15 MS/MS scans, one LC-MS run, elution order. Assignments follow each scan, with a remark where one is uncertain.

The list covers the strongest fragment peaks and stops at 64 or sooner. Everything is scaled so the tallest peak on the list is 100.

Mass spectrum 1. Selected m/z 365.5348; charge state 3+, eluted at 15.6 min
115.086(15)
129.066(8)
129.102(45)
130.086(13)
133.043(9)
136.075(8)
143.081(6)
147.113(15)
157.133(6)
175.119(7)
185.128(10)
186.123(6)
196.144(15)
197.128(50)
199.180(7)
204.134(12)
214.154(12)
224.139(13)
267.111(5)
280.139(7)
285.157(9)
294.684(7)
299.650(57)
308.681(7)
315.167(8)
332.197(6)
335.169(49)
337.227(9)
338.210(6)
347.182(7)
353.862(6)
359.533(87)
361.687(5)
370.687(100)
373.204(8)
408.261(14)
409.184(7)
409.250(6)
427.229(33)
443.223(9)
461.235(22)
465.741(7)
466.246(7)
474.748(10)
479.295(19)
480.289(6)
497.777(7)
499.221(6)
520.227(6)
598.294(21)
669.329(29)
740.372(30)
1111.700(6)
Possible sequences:
  QLIAAHEQGK 0.99
Marked peaks: y1 at 147.113 | y2 at 204.134 | y4 at 461.235 | y5 at 598.294 | y5++ at 299.650 | y6 at 669.329 | y6++ at 335.169 | y7 at 740.372 | y7++ at 370.687 | y8++ at 427.229 | y8+++ at 285.157 | b9++ at 474.748 | y1-H2O at 129.102 | y1-NH3 at 130.086 | y2-H2O at 186.123 | y3-NH3 at 315.167 | y4-H2O at 443.223 | b2-H2O at 224.139 | b3-H2O at 337.227 | b3-NH3 at 338.210 | b4-H2O at 408.261 | b5-H2O at 479.295 | b6-H2O++ at 308.681 | b7-H2O++ at 373.204 | b9-H2O++ at 465.741 | a2 at 214.154 | precursor-H2O+++ at 359.533 | internal-AA-CO at 115.086 | internal-AA at 143.081 | internal-IA-CO at 157.133 | internal-IA at 185.128 | internal-HE at 267.111 | internal-AAH at 280.139 | internal-AAHE at 409.184 | b9-H2O++ 13C at 466.246

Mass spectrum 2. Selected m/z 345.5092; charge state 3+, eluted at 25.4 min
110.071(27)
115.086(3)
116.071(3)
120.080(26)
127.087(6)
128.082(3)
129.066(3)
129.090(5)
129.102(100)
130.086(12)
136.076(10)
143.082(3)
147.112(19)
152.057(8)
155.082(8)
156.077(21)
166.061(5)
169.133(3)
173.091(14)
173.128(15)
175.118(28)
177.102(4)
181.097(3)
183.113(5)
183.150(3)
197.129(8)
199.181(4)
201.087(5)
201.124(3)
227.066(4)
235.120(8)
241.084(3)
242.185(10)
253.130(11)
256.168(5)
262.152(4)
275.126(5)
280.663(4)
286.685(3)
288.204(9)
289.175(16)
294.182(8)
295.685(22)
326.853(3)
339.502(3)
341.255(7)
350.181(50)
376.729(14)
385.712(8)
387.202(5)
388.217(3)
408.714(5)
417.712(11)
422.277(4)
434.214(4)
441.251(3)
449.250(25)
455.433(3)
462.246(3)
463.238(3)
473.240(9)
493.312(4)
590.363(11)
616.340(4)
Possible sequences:
  AEEDPAKFK 0.99
Marked peaks: y1 at 147.112 | y2 at 294.182 | y3 at 422.277 | y4 at 493.312 | y5 at 590.363 | y5++ at 295.685 | b2 at 201.087 | y1-H2O at 129.102 | y1-NH3 at 130.086 | y7-H2O++ at 408.714 | y8-H2O++ at 473.240 | a2 at 173.091 | precursor-H2O+++ at 339.502 | Imm-F at 120.080

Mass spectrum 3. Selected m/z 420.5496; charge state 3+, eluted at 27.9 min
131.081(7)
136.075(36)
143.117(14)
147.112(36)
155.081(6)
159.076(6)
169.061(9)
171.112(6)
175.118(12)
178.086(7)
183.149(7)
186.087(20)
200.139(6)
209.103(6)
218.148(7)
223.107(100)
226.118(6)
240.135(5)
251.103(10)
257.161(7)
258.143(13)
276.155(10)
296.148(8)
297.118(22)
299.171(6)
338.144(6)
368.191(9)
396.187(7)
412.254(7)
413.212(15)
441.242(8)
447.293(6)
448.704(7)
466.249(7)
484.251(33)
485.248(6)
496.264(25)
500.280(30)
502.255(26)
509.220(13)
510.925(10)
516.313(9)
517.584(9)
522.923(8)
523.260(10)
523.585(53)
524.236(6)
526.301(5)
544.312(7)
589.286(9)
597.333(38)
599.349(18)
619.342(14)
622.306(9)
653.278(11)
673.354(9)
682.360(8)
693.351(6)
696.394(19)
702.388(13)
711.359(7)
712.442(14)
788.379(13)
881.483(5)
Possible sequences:
  SYQGQVIAHEK 0.99
Marked peaks: y1 at 147.112 | y2 at 276.155 | y3 at 413.212 | y4 at 484.251 | y5 at 597.333 | y5++ at 299.171 | y6 at 696.394 | y8 at 881.483 | y8++ at 441.242 | b2 at 251.103 | y2-H2O at 258.143 | y3-NH3 at 396.187 | y9-H2O++ at 496.264 | a2 at 223.107 | internal-QG at 186.087 | internal-AH at 209.103 | internal-AHE at 338.144 | internal-QVIA at 412.254 | Imm-Y at 136.075

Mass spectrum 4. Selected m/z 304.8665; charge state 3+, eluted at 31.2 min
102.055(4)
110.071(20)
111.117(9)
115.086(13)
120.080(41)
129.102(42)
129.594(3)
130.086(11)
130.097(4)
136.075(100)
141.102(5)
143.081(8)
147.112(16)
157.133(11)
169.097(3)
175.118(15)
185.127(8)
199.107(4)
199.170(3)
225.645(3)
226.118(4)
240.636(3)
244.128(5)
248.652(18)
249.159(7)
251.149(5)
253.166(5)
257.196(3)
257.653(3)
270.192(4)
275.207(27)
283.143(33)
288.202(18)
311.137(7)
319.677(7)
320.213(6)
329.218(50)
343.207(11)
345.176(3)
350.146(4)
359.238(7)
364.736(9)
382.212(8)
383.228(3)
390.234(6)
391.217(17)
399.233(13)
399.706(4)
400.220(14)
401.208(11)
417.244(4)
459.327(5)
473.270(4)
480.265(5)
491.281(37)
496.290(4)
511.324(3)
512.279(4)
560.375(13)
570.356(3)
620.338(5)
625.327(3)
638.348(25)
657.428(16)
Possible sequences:
  LAAPTALKK 0.99
Marked peaks: y1 at 147.112 | y2 at 275.207 | y4 at 459.327 | y5 at 560.375 | y6 at 657.428 | y6++ at 329.218 | y7++ at 364.736 | b2 at 185.127 | y1-H2O at 129.102 | y1-NH3 at 130.086 | y2-H2O at 257.196 | y2-NH3++ at 129.594 | y6-H2O++ at 320.213 | a2 at 157.133 | internal-PTAL at 383.228 | internal-PTALK at 511.324
Probably mixed in: IREPELR (3+), giving y1 at 175.118 | b2 at 270.192 | y2 at 288.202 | b3 at 399.233 | y3 at 417.244 | b4 at 496.290 | b5 at 625.327

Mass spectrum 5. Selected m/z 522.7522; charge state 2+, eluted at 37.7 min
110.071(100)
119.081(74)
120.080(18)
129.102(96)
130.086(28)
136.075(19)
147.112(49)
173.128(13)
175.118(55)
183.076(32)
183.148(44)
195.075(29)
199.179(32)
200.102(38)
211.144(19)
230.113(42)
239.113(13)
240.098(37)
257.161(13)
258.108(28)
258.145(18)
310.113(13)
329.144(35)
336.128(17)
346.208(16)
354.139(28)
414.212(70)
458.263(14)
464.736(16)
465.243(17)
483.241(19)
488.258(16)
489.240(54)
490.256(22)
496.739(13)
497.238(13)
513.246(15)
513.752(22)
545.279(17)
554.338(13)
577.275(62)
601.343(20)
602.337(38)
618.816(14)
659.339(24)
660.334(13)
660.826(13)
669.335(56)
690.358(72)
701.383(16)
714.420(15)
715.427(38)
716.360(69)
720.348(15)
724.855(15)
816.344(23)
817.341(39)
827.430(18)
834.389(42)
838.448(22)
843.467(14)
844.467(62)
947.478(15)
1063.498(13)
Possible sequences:
  [+42.0106]-ASGAGGIGGGGGGK 0.90
Marked peaks: y1 at 147.112 | y7 at 489.240 | y9 at 659.339 | y10 at 716.360 | b3 at 258.108 | b4 at 329.144 | y1-H2O at 129.102 | y1-NH3 at 130.086 | b2-H2O at 183.076 | b3-H2O at 240.098 | a3 at 230.113 | precursor-H2O++ at 513.752

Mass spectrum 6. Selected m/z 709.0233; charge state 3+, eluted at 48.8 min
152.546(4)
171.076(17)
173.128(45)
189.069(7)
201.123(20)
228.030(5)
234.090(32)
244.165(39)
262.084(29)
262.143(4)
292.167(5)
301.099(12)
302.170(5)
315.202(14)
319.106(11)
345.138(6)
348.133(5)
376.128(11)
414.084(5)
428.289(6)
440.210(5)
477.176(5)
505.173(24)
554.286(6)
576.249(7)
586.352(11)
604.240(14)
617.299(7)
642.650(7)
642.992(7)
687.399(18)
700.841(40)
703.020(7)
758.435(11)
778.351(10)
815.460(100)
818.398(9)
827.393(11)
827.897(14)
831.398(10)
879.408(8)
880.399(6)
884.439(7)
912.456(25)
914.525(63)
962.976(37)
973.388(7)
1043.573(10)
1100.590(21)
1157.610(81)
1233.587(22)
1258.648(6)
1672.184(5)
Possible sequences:
  SLTGIEYKPVSATGSEDKDK 0.90
Marked peaks: y2 at 262.143 | y7 at 778.351 | y8 at 879.408 | y8++ at 440.210 | y12 at 1233.587 | y12++ at 617.299 | y15++ at 827.393 | y17++ at 912.456 | y18++ at 962.976 | b2 at 201.123 | b3 at 302.170 | y15-H2O++ at 818.398 | b11-H2O at 1157.610 | a2 at 173.128 | precursor-H2O+++ at 703.020 | y15++ 13C at 827.897
Probably mixed in: C[+57.0215]TGGEVGATSALAPK (2+), giving y2 at 244.165 | b2 at 262.084 | y3 at 315.202 | b3 at 319.106 | b4 at 376.128 | y4 at 428.289 | b5 at 505.173 | y6 at 586.352 | b6 at 604.240 | y7 at 687.399 | y8 at 758.435 | y9 at 815.460 | y10 at 914.525 | y11 at 1043.573 | y12 at 1100.590

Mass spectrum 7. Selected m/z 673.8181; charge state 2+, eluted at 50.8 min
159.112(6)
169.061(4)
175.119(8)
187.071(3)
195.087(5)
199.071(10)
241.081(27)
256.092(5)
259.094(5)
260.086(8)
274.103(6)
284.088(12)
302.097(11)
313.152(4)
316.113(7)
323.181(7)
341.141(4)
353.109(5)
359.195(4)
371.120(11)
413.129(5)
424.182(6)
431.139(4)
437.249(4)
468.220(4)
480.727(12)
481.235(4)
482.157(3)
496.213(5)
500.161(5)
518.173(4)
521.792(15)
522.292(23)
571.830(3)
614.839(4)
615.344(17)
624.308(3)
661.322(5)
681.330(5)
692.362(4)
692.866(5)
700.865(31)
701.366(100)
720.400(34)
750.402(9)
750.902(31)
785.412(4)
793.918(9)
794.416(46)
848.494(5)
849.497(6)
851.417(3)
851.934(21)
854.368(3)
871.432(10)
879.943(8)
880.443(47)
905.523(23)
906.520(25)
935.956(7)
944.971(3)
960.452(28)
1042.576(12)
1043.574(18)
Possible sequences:
  ESGIPTC[+57.0215]QGELR 0.90
Marked peaks: y1 at 175.119 | y8 at 960.452 | y8++ at 480.727 | b3 at 274.103 | b2-H2O at 199.071 | b3-H2O at 256.092

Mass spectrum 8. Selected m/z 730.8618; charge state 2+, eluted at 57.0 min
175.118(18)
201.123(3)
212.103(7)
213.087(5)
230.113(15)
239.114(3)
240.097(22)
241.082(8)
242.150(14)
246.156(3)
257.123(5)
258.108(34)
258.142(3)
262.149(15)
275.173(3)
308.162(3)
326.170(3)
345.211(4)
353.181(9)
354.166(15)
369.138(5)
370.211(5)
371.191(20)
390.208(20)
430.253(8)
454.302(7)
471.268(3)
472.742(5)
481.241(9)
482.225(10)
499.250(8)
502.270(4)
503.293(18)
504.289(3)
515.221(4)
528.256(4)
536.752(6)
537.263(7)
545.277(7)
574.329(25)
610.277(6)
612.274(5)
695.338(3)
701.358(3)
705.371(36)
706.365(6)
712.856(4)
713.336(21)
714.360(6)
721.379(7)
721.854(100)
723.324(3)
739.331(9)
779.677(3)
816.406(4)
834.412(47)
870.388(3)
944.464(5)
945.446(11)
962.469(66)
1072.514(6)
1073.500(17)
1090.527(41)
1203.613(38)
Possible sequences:
  QELQQEMALQSR 0.99
Marked peaks: y1 at 175.118 | y2 at 262.149 | y3 at 390.208 | y4 at 503.293 | y5 at 574.329 | y6 at 705.371 | y7 at 834.412 | y8 at 962.469 | y9 at 1090.527 | y10 at 1203.613 | b2 at 258.108 | b3 at 371.191 | b4 at 499.250 | y7-H2O at 816.406 | y8-H2O at 944.464 | y8-NH3 at 945.446 | y9-H2O at 1072.514 | y9-NH3 at 1073.500 | b2-H2O at 240.097 | b2-NH3 at 241.082 | b3-H2O at 353.181 | b3-NH3 at 354.166 | b4-H2O at 481.241 | b4-NH3 at 482.225 | b5-NH3 at 610.277 | b6-NH3 at 739.331 | a2 at 230.113 | precursor-H2O++ at 721.854 | internal-LQ at 242.150 | internal-QQ at 257.123

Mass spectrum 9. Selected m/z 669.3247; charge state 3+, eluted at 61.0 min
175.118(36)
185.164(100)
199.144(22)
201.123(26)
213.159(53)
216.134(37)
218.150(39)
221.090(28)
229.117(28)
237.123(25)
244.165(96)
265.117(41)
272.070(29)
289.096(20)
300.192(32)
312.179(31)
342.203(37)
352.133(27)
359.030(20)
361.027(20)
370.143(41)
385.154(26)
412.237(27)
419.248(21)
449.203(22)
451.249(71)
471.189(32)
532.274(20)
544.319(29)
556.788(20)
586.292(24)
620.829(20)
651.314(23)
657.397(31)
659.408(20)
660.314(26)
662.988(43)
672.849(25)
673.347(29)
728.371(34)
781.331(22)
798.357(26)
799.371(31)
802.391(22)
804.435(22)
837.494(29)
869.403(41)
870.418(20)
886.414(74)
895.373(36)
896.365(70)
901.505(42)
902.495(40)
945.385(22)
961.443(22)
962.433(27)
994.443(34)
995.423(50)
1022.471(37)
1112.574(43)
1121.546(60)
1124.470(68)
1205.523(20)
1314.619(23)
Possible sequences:
  LGYDPYANPPNYGKPDPK 0.60
  QC[+57.0215]IMQANAEYHQSILAK via the M+1 peak 0.20
Marked peaks (best match): y2 at 244.165 | y10 at 1112.574 | y10++ at 556.788 | b4 at 449.203 | y6-H2O++ at 312.179

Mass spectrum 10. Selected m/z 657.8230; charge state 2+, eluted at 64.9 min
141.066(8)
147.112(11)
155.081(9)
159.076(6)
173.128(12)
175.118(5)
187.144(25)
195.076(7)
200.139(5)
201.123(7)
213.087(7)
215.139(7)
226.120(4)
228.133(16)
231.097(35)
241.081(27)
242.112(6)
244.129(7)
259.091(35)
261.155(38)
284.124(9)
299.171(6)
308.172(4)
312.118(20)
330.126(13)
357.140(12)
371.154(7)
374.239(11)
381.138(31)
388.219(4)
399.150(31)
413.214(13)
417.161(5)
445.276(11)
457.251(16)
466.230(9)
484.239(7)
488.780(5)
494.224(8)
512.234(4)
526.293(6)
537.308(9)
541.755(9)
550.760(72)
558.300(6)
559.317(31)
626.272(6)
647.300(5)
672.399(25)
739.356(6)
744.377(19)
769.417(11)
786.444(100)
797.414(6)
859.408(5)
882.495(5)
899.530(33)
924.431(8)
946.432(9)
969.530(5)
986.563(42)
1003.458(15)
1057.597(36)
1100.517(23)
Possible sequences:
  TLPGSDWTPNAR 0.99
Marked peaks: y1 at 175.118 | y4 at 457.251 | y5 at 558.300 | y6 at 744.377 | y7 at 859.408 | y8 at 946.432 | y9 at 1003.458 | y10 at 1100.517 | y10++ at 550.760 | b2 at 215.139 | y10-H2O++ at 541.755 | a2 at 187.144 | internal-PGS at 242.112 | internal-PGSD at 357.140

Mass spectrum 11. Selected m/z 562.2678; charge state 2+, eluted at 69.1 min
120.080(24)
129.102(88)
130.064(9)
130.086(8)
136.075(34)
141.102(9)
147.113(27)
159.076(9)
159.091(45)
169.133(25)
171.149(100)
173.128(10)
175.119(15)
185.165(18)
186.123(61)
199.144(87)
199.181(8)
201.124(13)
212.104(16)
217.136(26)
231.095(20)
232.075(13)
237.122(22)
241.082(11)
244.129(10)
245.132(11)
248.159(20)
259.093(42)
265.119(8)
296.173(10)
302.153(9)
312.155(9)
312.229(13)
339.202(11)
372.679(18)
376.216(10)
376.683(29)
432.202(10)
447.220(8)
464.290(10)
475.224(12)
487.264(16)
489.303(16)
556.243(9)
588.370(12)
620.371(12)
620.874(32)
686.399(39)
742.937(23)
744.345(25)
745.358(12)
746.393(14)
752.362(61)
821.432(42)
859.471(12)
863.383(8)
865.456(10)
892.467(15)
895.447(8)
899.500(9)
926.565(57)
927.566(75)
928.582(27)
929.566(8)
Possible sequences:
  EEIPVDYMK 0.99
Marked peaks: y1 at 147.113 | y4 at 556.243 | y6 at 752.362 | y6++ at 376.683 | y7 at 865.456 | b2 at 259.093 | y1-H2O at 129.102 | y1-NH3 at 130.086 | b2-H2O at 241.082 | a2 at 231.095 | Imm-Y at 136.075
Probably mixed in: VVIMGAGKPAAVVLQTK (3+), giving b2 at 199.144 | y2 at 248.159 | b3 at 312.229 | y3 at 376.216 | y4 at 489.303 | y5 at 588.370 | y9 at 926.565

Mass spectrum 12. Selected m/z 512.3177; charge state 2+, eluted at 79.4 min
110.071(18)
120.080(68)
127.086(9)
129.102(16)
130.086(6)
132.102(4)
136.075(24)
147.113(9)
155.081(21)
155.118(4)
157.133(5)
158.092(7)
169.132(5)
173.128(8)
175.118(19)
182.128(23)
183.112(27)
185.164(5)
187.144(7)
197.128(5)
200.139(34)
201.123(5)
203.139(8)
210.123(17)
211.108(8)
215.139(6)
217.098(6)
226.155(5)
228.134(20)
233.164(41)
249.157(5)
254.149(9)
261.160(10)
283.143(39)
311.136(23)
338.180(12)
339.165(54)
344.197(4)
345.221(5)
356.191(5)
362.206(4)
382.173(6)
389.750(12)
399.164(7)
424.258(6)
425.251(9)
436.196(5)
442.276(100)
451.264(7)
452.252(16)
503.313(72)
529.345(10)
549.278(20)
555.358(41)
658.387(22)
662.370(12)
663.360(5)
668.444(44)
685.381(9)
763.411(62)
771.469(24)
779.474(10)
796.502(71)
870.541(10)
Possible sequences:
  QVQLLPGLR 0.99
Marked peaks: y1 at 175.118 | y3 at 345.221 | y4 at 442.276 | y5 at 555.358 | y6 at 668.444 | y7 at 796.502 | b2 at 228.134 | b3 at 356.191 | y1-NH3 at 158.092 | y4-NH3 at 425.251 | y7-NH3 at 779.474 | b2-H2O at 210.123 | b2-NH3 at 211.108 | b3-H2O at 338.180 | b3-NH3 at 339.165 | b4-H2O at 451.264 | b4-NH3 at 452.252 | a2 at 200.139 | precursor-H2O++ at 503.313
Probably mixed in: GPVLEALVAR (2+), giving b2 at 155.081 | b3 at 254.149 | y5 at 529.345 | y6 at 658.387 | y7 at 771.469 | y8 at 870.541

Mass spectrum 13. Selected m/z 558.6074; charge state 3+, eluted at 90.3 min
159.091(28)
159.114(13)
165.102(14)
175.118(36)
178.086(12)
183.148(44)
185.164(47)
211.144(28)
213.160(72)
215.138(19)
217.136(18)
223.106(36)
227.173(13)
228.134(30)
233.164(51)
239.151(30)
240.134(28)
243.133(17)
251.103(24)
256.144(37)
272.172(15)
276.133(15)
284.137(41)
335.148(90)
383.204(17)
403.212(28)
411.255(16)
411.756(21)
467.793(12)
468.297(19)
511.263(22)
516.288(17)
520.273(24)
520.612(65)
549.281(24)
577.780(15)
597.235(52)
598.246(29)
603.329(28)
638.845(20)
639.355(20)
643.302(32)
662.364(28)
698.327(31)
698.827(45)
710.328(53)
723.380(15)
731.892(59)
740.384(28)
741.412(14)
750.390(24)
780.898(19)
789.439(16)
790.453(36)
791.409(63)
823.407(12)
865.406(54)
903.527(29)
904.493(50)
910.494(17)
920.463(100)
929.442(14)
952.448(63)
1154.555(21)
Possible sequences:
  IFQMDEGLSHIMPR 0.99
Marked peaks: y1 at 175.118 | y2 at 272.172 | y3 at 403.212 | y4 at 516.288 | y6 at 740.384 | y8 at 910.494 | y9++ at 520.273 | y10 at 1154.555 | y10++ at 577.780 | y11++ at 643.302 | y9-H2O++ at 511.263 | y12-H2O++ at 698.327 | y12-NH3++ at 698.827 | a2 at 233.164

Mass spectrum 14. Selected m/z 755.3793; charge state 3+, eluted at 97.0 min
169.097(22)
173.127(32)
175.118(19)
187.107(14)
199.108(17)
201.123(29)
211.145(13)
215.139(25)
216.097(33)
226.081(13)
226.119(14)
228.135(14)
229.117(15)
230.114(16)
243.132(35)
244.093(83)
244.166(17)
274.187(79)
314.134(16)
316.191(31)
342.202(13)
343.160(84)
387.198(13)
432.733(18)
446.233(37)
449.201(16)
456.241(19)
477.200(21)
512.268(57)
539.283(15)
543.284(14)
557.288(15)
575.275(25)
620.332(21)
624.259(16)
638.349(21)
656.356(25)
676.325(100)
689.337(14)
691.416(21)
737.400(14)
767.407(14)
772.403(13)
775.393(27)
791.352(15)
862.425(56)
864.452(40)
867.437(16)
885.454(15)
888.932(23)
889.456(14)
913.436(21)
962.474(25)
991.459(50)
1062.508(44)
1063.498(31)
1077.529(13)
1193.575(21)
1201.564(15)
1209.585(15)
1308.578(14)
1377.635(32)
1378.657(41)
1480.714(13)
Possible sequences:
  IEVFPAKENGDLSPFSGTSLR 0.90
Marked peaks: y1 at 175.118 | y6 at 620.332 | y7 at 767.407 | y8 at 864.452 | y8++ at 432.733 | b2 at 243.132 | b3 at 342.202 | b10++ at 543.284 | b14-NH3 at 1480.714 | a2 at 215.139
Probably mixed in: NEVITVQTPAFAESVTEGDVR (3+), giving b2 at 244.093 | y2 at 274.187 | b3 at 343.160 | y4 at 446.233 | b4 at 456.241 | b5 at 557.288 | y5 at 575.275 | b6 at 656.356 | y6 at 676.325 | y7 at 775.393 | y8 at 862.425 | y10 at 1062.508

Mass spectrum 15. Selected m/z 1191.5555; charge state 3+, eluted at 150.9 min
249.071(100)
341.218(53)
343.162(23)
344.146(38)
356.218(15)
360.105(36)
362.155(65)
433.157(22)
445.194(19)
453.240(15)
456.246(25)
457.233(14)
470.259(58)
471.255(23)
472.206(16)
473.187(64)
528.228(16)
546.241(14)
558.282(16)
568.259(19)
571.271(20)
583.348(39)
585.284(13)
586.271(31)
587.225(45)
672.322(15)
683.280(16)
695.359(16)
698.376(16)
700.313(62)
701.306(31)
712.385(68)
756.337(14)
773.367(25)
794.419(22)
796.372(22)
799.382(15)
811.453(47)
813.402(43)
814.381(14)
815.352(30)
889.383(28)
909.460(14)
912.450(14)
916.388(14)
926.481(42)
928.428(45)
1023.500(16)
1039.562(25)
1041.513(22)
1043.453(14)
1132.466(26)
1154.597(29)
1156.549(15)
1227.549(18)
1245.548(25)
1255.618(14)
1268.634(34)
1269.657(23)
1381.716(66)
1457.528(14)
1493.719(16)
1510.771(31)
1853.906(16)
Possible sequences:
  NLLELEVDLDNLELDDIDTTDINLDEDILDD 0.90
Marked peaks: y2 at 249.071 | y3 at 362.155 | b3 at 341.218 | b4 at 470.259 | b5 at 583.348 | b6 at 712.385 | b7 at 811.453 | b8 at 926.481 | b9 at 1039.562 | b10 at 1154.597 | b11 at 1268.634 | b12 at 1381.716 | b13 at 1510.771 | b16 at 1853.906 | y3-H2O at 344.146 | y4-H2O at 457.233 | y9-H2O at 1043.453 | b6-NH3 at 695.359 | b8-NH3 at 909.460 | internal-LDN at 343.162 | internal-LLE at 356.218 | internal-DED at 360.105 | internal-DTTD at 433.157 | internal-DIDT at 445.194 | internal-LDNL at 456.246 | internal-DNLE at 472.206 | internal-ELDD at 473.187

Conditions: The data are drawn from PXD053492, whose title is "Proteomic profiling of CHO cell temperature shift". The biological source of the sample is Cricetulus griseus. Sample details: strain: CHO-K1 (monoclonal antibody producing); material: cells; medium: SFM-II; treatment: temperature shift to 31 °C. Protease used: trypsin. Which instrument and fragmentation? Orbitrap Eclipse and HCD.